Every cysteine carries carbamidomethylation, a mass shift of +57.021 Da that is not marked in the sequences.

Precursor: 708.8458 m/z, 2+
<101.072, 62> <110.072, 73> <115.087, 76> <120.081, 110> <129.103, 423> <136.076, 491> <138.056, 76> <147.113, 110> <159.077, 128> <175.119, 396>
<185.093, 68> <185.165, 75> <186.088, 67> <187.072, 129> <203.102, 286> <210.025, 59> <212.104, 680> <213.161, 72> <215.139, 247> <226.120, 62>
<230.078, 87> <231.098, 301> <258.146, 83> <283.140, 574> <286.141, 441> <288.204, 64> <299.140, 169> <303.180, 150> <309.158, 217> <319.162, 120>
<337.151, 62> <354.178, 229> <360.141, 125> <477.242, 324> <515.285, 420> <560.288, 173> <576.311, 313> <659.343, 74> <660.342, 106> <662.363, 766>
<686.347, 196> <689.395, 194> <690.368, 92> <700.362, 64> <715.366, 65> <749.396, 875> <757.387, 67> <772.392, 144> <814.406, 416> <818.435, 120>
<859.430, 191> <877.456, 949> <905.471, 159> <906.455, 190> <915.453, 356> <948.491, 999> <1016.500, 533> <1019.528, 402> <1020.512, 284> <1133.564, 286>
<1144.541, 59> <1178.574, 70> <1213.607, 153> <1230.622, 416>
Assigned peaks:
m/z 101.07: imm Q
m/z 136.08: imm Y
m/z 159.08: a2
m/z 175.12: y1
m/z 187.07: b2
m/z 283.14: int(APN)
m/z 288.20: y2
m/z 354.18: int(APNA)
m/z 662.36: y5
m/z 749.40: y6
m/z 877.46: y7
m/z 948.49: y8
m/z 1019.53: y9
m/z 1133.56: y10
m/z 1213.61: y11-NH3
m/z 1230.62: y11
Proposed peptide: DAPNAAQSPYNIR
Confidence: 99%
Mods: none | Bond coverage: 9 of 12 | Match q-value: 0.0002 | Source protein: Flagellar attachment zone protein 1 conserved domain-containing protein (TB927.1.4310, Q4GYE7) | Protein's organism: Trypanosoma brucei | Order not fixed by the main ion series: D1-A2, P9-N11

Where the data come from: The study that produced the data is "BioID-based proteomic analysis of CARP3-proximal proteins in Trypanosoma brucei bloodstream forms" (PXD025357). Origin (species): Trypanosoma brucei. Proteolytic enzyme: trypsin. The peptides were measured on Q Exactive. Charge deconvolution was applied to those fragments whose charge was readable.